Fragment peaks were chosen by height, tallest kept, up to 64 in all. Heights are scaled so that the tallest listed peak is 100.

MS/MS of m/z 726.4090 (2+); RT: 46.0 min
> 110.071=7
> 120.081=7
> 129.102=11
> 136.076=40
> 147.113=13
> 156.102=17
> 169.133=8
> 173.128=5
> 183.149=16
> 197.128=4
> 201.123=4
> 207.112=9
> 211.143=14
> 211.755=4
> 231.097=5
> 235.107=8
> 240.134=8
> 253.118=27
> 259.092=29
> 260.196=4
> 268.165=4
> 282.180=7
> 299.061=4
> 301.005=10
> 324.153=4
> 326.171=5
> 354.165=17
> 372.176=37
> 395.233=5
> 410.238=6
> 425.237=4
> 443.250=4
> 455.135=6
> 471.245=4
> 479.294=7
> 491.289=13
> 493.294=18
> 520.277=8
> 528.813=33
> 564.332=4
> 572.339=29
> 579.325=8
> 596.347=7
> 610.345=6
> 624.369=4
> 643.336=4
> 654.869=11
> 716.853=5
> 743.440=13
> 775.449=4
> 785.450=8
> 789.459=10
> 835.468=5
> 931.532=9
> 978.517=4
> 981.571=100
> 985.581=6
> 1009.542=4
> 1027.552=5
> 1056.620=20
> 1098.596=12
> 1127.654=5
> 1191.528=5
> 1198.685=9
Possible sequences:
1) EELVPVNVPQK[+72.0211]K	fairly high, 85%
2) none of these	very low, 15%
Elemental formula: C65H110N16O21 | Calculated mass: 1450.8031 Da | Error: +0.2 ppm | Protein match: acetyl-CoA C-acetyltransferase (LOC113211280, A0A6J1SVT5) | Residues: 224-235 | Neutral mass: 1450.803 Da | Order not fixed by the main ion series: P5-V6, N7-V8, P9-K11
Peak assignments: 129.10 y1-H2O, 147.11 y1, 231.10 a2, 259.09 b2, 354.17 b3-H2O, 372.18 b3, 410.24 int. VPVN, 443.25 a4, 471.25 b4, 491.29 y8^2+, 572.34 y4, 785.45 y6, 981.57 y8

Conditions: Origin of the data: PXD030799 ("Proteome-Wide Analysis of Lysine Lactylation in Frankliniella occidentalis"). Sample species: Frankliniella sp. BIOUG14947-G11. Survey of lysine lactylation across the proteome of the western flower thrips, a vector of plant viruses. Whole thrips proteins were digested and lactylated peptides were enriched with an anti-lactyllysine antibody; there are no experimental groups. The sample: material: whole insect; extract: anti-lactyllysine immunoaffinity enrichment. The peptides result from digestion with trypsin. Spectra were acquired by HCD fragmentation; the instrument was Q Exactive HF.